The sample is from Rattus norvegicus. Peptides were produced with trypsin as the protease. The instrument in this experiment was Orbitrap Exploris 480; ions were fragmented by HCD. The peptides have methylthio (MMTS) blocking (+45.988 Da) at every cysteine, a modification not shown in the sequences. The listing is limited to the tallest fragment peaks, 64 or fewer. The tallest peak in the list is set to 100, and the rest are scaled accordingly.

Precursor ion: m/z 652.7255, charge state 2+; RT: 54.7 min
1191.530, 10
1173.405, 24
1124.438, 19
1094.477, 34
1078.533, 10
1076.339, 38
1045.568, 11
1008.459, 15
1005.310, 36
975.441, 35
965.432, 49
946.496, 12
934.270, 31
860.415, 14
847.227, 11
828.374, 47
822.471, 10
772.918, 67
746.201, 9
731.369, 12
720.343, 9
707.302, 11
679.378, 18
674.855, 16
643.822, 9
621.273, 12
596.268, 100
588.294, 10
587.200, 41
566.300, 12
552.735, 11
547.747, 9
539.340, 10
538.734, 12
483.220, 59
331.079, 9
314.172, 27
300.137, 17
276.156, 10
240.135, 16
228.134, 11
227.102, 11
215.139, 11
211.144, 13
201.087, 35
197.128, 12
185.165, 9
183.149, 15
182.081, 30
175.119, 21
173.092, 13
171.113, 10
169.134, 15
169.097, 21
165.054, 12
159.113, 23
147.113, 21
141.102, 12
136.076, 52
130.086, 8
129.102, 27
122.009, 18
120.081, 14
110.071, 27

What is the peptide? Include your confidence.
MPAASTCCGDEK
Estimated probability: 99%

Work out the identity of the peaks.
147.113 y1, 276.156 y2, 746.201 y6, 934.270 y8, 1005.310 y9, 1076.339 y10, 1173.405 y11, 587.200 y11++, 300.137 b3, 129.102 y1-H2O, 130.086 y1-NH3

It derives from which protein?
Protein transport protein sec16 (Sec16a, A0A8I5ZTA3), residues 1689 to 1700 (not unique: other genes encoding it, 1).

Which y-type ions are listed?
y1, y2, y6, y8, y9, y10 and y11.

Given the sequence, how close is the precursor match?
The computed m/z is 652.7260; the error is therefore -0.8 ppm.